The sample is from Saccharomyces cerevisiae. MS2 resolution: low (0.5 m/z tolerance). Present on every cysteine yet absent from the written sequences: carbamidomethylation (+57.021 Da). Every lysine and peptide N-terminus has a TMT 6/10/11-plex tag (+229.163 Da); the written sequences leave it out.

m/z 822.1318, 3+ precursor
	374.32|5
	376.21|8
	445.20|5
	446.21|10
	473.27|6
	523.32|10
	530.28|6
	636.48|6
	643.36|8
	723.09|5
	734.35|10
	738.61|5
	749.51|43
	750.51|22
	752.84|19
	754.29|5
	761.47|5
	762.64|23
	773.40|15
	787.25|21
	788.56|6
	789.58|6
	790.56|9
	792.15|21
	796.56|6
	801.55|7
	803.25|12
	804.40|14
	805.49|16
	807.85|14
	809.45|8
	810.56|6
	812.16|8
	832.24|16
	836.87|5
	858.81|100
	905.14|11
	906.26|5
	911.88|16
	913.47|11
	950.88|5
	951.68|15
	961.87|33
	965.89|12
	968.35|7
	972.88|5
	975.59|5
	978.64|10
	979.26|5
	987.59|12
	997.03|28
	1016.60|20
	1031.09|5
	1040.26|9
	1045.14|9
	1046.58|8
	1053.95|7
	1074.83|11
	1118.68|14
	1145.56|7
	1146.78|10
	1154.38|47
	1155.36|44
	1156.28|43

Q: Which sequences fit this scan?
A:
  SGVGICATCVLRPDLLFK (confidence 0.99)

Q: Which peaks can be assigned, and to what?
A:
376.21 y1
523.32 y2
636.48 y3
749.51 y4
961.87 y6
911.88 y13^2+
968.35 y14^2+
997.03 y15^2+
1046.58 y16^2+
1074.83 y17^2+
374.32 b2
473.27 b3
530.28 b4
643.36 b5
803.25 b6
975.59 b8
752.84 b12^2+
858.81 b14^2+
1045.14 b17^2+
792.15 b13-H2O^2+
445.20 a3
750.51 y4 iso1

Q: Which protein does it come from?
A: V-type proton ATPase subunit c (VMA3, P25515), residues 35 to 52.

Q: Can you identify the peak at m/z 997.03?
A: m/z 997.03 corresponds to y15^2+, i.e. the last 15 residues (GICATCVLRPDLLFK), charge 2+.

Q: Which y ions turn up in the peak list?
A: y1, y2, y3, y4, y6, y13, y14, y15, y16 and y17.

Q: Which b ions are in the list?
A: b2, b3, b4, b5, b6, b8, b12, b14 and b17.